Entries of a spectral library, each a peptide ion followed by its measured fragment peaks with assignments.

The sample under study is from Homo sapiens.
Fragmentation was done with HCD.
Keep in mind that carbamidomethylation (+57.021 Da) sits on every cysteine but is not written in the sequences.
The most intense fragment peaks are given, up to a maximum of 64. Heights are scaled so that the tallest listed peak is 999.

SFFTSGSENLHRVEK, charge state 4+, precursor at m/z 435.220
110.071(94) = imm(H)
116.070(19)
117.066(17) = internal SG-CO
120.081(999) = imm(F)
129.066(19)
129.102(144) = y1-H2O
130.086(72) = y1-NH3
136.075(72)
143.081(17)
144.080(42)
145.060(27) = internal SG
147.112(98) = y1
161.092(30) = internal TS-CO
162.091(86)
171.076(22) = internal TS-H2O
173.128(22)
175.119(18)
176.106(187)
183.113(18)
186.090(23)
189.086(30) = internal TS
201.123(33)
207.112(780) = a2
214.081(16)
217.081(19) = internal SE
221.128(138) = internal FT-CO
231.112(43) = internal FT-H2O
234.144(68)
235.107(112) = b2
249.123(55) = internal FT
258.144(30) = y2-H2O
267.149(34)
276.154(27) = y2
333.211(29)
334.695(29) = y5²⁺
375.224(22) = y3
403.226(16)
441.219(18)
444.242(20)
448.259(32) = y7²⁺
462.256(26)
503.773(29) = y8-H2O²⁺
511.753(17)
512.781(23) = y8²⁺
529.287(21)
531.325(48) = y4
540.282(17)
547.286(23) = y9-H2O²⁺
555.269(26)
556.295(47) = y9²⁺
564.270(19)
575.803(26) = y10-H2O²⁺
576.294(29) = y10-NH3²⁺
584.805(79) = y10²⁺
619.312(32) = y11-H2O²⁺
619.814(34) = y11-NH3²⁺
620.304(18)
628.322(150) = y11²⁺
668.381(92) = y5
669.836(18) = y12-H2O²⁺
670.333(22) = y12-NH3²⁺
678.844(77) = y12²⁺
781.466(33) = y6
895.508(35) = y7
Chance of being right: 99%

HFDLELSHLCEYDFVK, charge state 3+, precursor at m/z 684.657
110.071(999) = imm(H)
119.081(71)
120.081(458) = imm(F)
129.102(378) = y1-H2O
130.065(57)
130.086(194) = y1-NH3
133.043(48) = imm(C(cam))
136.075(269) = imm(Y)
138.066(41)
143.117(39)
147.112(281) = y1
159.091(189)
159.111(54)
170.060(48)
171.149(48)
173.128(45) = internal LS-CO
175.119(254)
183.113(39) = internal LS-H2O
187.107(37)
201.123(311) = internal LS
219.149(66)
229.118(293) = internal DL
239.114(47)
246.180(57) = y2
257.139(128) = a2
262.085(64)
278.113(99)
284.141(51)
285.134(174) = b2
290.145(210)
299.171(42)
310.175(37)
320.170(49) = internal LSH-H2O
322.153(64)
324.145(38)
338.183(78) = internal LSH
342.204(48)
391.194(67)
393.250(66) = y3
400.159(53) = b3
412.196(37)
444.169(42)
490.234(43) = b8²⁺
558.295(42)
617.960(70)
618.295(100)
642.287(59) = b5
691.309(76) = b11²⁺
708.327(39)
755.371(50) = b6
764.869(125)
781.415(253)
824.392(56) = b7-H2O
830.358(148) = b13²⁺
842.401(67) = b7
854.947(257)
855.449(293)
857.910(140)
911.486(98)
960.414(84) = y7
1008.554(100)
1073.497(56) = y8
1076.561(63)
1189.641(37)
Chance of being right: 99%

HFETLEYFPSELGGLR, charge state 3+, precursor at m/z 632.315
120.081(999) = imm(F)
120.087(60)
129.102(79)
130.512(41)
136.075(670) = imm(Y)
145.921(50)
157.097(55)
157.133(51)
167.082(72)
175.119(126) = y1
215.627(42)
218.096(50)
219.059(44)
284.008(111)
285.133(72) = b2
296.122(68)
313.023(312)
348.335(55)
353.524(65)
402.246(256) = y4
414.731(284) = y8²⁺
431.028(70)
464.132(65)
515.331(365) = y5
644.372(244) = y6
665.817(82)
731.400(493) = y7
757.348(582) = b6
828.458(838) = y8
829.449(427)
920.413(291) = b7
1199.929(87)
1936.399(88)
Chance of being right: 99%

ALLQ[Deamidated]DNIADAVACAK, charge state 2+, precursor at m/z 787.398
101.072(47)
104.054(96)
110.072(225)
120.081(217)
129.103(143) = y1-H2O
136.076(158)
147.113(106) = y1
157.134(358) = a2
175.120(91)
185.129(542) = b2
185.165(54)
206.100(119)
215.140(99) = internal LQ[Deamidated]-CO
218.151(52) = y2
243.135(142) = internal LQ[Deamidated]
251.122(630)
273.120(53)
279.117(743)
298.213(131) = b3
303.898(58)
357.178(50) = internal ADAV
358.161(46) = internal LQ[Deamidated]D
378.183(420) = y3
411.170(46)
429.180(49)
449.218(406) = y4
472.204(109) = internal LQ[Deamidated]DN
514.273(126)
542.267(47)
548.286(142) = y5
619.324(290) = y6
639.300(100) = b6-NH3
651.314(48)
672.343(57)
734.350(310) = y7
766.339(108)
769.415(47) = b7
773.382(105)
803.383(55)
805.387(999) = y8
837.377(49)
838.384(96)
902.424(55)
903.424(105)
918.474(225) = y9
925.530(105)
930.527(95)
966.419(58)
967.425(168)
1017.449(199)
1018.452(251)
1032.519(207) = y10
1080.034(99)
1081.445(150)
1082.452(296)
1130.530(193)
1131.530(325)
1147.540(383) = y11
1194.533(99)
1195.535(306)
1230.602(131)
1276.583(300) = y12
1294.600(124)
1389.665(100) = y13
Chance of being right: 99%